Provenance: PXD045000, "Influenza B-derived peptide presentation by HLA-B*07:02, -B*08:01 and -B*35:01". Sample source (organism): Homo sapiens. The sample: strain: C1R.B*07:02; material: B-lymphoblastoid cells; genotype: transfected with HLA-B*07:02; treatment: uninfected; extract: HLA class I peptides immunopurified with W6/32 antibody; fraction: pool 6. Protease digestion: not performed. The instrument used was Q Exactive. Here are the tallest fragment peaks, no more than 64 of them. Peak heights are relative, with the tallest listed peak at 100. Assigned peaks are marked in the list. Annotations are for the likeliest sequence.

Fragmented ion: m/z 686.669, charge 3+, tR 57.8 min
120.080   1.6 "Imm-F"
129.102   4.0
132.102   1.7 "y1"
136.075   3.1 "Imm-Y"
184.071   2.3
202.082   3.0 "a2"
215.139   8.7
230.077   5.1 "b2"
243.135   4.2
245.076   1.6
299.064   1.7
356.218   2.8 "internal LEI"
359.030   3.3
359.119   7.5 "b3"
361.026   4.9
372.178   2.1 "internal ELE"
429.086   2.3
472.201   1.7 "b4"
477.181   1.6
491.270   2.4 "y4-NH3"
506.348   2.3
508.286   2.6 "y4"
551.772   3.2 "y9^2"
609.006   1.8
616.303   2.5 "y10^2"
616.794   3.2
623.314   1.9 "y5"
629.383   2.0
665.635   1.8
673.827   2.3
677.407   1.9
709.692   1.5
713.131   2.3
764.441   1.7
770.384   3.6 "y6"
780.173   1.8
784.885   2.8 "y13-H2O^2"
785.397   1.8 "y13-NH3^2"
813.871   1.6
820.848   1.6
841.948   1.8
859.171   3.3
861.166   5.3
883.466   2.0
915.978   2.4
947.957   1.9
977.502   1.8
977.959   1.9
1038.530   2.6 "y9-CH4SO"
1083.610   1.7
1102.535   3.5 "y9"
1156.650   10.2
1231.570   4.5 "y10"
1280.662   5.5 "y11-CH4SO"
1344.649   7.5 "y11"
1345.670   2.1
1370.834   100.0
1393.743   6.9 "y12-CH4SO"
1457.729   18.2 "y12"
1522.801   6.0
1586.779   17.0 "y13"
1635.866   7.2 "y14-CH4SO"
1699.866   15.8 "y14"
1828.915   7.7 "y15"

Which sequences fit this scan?
NDELEIIEGM(+15.99)KFDRGYI
ID confidence: high, 99%

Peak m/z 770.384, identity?
The peak at m/z 770.384 is y6: the last 6 residues (FDRGYI), charge 1+.

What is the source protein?
60 kDa heat shock protein, mitochondrial (HSPD1, P10809), residues 208 to 224.

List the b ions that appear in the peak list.
b2, b3 and b4.

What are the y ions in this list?
y1, y4, y5, y6, y9, y10, y11, y12, y13, y14 and y15.